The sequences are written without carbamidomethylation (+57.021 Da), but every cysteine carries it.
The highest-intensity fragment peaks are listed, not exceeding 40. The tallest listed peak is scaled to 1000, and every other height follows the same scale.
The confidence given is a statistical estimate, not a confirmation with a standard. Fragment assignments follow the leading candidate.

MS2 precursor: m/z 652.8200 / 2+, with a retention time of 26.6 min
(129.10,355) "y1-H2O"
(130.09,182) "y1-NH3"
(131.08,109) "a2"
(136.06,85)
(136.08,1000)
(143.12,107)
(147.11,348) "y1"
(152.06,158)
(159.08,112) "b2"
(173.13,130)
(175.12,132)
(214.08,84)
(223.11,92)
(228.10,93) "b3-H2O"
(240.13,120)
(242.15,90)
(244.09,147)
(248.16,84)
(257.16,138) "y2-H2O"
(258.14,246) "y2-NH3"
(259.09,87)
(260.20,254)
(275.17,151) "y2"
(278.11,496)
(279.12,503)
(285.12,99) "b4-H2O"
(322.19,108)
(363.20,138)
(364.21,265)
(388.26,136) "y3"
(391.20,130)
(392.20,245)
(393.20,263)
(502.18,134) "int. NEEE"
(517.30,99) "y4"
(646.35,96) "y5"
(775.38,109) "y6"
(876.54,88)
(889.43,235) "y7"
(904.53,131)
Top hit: ASSGLNEEEIQK
ID confidence: 99%
PTMs: none; Molecular formula: C53H89N15O23; Intensity explained: 35%; Source protein: Chaperone protein DnaK (dnaK, B4F2V5); Protein's organism: Proteus mirabilis; Precursor neutral mass: 1303.625 Da; Order not fixed by the main ion series: A1-S2, S3-L5

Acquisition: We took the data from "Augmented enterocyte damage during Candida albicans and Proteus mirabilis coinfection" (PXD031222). Species in the dataset: Candida albicans and Proteus mirabilis HI4320. The digestion used trypsin. Instrument for these spectra: Q Exactive HF.